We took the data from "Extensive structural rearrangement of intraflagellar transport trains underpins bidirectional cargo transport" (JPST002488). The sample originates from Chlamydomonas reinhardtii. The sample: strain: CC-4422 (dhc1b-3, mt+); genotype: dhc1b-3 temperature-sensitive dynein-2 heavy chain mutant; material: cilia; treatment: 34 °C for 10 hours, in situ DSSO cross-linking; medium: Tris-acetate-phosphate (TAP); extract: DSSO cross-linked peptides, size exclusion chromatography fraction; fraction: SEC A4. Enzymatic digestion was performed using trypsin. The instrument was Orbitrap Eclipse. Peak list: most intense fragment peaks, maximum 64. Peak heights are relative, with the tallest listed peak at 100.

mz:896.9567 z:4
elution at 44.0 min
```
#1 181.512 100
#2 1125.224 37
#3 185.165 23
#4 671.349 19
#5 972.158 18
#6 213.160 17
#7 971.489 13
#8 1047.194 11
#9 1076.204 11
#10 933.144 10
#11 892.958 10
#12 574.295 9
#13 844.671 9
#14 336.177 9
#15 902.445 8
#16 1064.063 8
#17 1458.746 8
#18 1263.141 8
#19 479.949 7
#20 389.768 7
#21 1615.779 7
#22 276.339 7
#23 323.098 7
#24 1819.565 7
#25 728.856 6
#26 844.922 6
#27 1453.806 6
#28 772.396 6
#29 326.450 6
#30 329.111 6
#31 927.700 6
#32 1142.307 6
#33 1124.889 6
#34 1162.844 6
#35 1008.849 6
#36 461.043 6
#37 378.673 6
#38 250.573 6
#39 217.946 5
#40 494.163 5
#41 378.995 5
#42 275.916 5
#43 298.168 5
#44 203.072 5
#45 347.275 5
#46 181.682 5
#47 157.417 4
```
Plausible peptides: {"IVFSDIDGTIMHEPKEFDRDAAVLLTPPSASGR": 0.60, "something unlisted": 0.40}
Observed mass: 3583.798 Da
Peak assignments:
185.165,a2
671.349,y7
972.158,b26^3
213.160,b2
574.295,y6
336.177,y7^2
1064.063,y20^2
772.396,y8
1124.889,y31^3